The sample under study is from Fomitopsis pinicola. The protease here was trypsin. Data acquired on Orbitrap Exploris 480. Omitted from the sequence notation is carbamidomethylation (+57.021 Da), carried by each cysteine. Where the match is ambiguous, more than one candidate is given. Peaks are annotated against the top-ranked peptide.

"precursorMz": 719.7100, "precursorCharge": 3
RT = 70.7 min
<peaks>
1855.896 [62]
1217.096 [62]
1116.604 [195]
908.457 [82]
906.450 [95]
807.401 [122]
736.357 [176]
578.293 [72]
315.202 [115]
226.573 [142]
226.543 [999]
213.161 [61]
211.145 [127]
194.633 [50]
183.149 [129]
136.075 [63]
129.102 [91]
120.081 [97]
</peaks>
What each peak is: 578.293 (y6+), 736.357 (y8+ +GT), 807.401 (y9+ +A), 906.450 (y10+ +V), 1116.604 (y12+ +PI)
Top candidate: AALDDAGLNTVPIVAGTGTGSTR (confidence 60%) / other (confidence 40%)
Precursor neutral mass: 2156.108 Da